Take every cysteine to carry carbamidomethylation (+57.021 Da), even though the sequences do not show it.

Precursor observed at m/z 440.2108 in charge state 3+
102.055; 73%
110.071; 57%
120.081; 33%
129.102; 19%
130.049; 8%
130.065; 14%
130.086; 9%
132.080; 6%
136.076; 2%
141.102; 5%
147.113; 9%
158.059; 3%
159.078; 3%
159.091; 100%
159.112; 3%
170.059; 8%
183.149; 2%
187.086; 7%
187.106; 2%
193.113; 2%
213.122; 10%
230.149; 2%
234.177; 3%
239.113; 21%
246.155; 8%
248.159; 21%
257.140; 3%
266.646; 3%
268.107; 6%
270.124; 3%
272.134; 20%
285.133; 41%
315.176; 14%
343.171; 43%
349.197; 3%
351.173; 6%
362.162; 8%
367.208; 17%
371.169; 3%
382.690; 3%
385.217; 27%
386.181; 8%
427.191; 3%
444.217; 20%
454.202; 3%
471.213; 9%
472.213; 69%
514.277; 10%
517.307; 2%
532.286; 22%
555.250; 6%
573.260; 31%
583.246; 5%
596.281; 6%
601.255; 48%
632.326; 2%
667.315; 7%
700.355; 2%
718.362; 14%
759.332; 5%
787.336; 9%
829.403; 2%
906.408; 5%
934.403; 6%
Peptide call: RDAEEWFHTK [99%]
Modifications: none
Molecular formula: C59H83N17O18
Precursor error: +0.3 ppm
Explained intensity: 85%
Bond coverage: 8 of 9
Protein: Keratin, type I cytoskeletal 13 (KRT13, P13646)
Residues: 290-299
Order taken from the database: R1-D2
Ions assigned:
102.055; 73% <imm(E)>
110.071; 57% <imm(H)>
120.081; 33% <imm(F)>
129.102; 19% <y1-H2O>
130.049; 8% <?>
130.065; 14% <?>
130.086; 9% <y1-NH3>
132.080; 6% <?>
136.076; 2% <?>
141.102; 5% <?>
147.113; 9% <y1>
158.059; 3% <?>
159.078; 3% <?>
159.091; 100% <imm(W)>
159.112; 3% <?>
170.059; 8% <?>
183.149; 2% <?>
187.086; 7% <?>
187.106; 2% <?>
193.113; 2% <y3^2>
213.122; 10% <?>
230.149; 2% <y2-H2O>
234.177; 3% <?>
239.113; 21% <int HT>
246.155; 8% <?>
248.159; 21% <y2>
257.140; 3% <int FH-CO>
266.646; 3% <y4^2>
268.107; 6% <?>
270.124; 3% <?>
272.134; 20% <b2>
285.133; 41% <int FH>
315.176; 14% <a3>
343.171; 43% <b3>
349.197; 3% <?>
351.173; 6% <y5-NH3^2>
362.162; 8% <?>
367.208; 17% <y3-H2O>
371.169; 3% <?>
382.690; 3% <?>
385.217; 27% <y3>
386.181; 8% <int FHT>
427.191; 3% <?>
444.217; 20% <a4>
454.202; 3% <b4-H2O>
471.213; 9% <int WFH>
472.213; 69% <b4>
514.277; 10% <y4-H2O>
517.307; 2% <?>
532.286; 22% <y4>
555.250; 6% <?>
573.260; 31% <a5>
583.246; 5% <b5-H2O>
596.281; 6% <?>
601.255; 48% <b5>
632.326; 2% <?>
667.315; 7% <?>
700.355; 2% <y5-H2O>
718.362; 14% <y5>
759.332; 5% <?>
787.336; 9% <b6>
829.403; 2% <y6-H2O>
906.408; 5% <a7>
934.403; 6% <b7>

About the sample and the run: Sample origin: Homo sapiens. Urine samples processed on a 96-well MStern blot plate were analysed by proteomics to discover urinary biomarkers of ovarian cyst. The sample: material: urine; method: MStern blot, Q Exactive, 75 min gradient, DDA. Enzyme used for proteolysis: trypsin. The experiment used HCD for fragmentation.